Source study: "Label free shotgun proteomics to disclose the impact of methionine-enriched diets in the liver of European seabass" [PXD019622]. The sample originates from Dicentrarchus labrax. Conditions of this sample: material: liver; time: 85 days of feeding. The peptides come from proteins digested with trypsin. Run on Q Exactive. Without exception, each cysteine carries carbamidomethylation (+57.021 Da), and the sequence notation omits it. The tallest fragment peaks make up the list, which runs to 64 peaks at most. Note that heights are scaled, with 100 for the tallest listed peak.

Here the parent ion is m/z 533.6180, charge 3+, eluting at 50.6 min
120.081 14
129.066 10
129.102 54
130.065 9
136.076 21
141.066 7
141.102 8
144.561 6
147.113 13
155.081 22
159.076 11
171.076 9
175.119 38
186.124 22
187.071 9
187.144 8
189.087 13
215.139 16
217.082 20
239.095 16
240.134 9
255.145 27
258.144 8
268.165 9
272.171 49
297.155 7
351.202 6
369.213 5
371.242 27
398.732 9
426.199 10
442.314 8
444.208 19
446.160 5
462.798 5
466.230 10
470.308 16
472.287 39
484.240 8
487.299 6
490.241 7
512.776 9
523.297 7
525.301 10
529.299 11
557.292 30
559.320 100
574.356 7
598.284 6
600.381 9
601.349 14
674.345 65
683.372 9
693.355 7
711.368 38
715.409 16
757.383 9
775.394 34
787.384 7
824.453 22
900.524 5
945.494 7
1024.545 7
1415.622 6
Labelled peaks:
* 175.12 = y1
* 272.17 = y2
* 371.24 = y3
* 186.12 = y3^2
* 472.29 = y4
* 559.32 = y5
* 674.35 = y6
* 775.39 = y7
* 945.49 = y9
* 187.07 = b2
* 444.21 = b4
* 557.29 = b5
* 711.37 = b7
* 824.45 = b8
* 255.15 = y2-NH3
* 757.38 = y7-H2O
* 1024.55 = y10-H2O
* 512.78 = y10-H2O^2
* 297.16 = b3-H2O
* 426.20 = b4-H2O
* 693.36 = b7-H2O
* 159.08 = a2
* 529.30 = a5
* 683.37 = a7
* 155.08 = internal-PG
* 171.08 = internal-ST-H2O
* 187.14 = internal-LT-CO
* 189.09 = internal-ST
* 215.14 = internal-LT
* 217.08 = internal-TD
* 240.13 = internal-EK-H2O
* 258.14 = internal-EK
* 268.17 = internal-IPG
* 369.21 = internal-PGLT
* 484.24 = internal-PGLTD
Suggested sequence: GEKEIPGLTDSTVPR, probability 0.99
Formula: C68H115N19O25; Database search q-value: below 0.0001; Residues the ladder does not order: G1-E2, K3-E4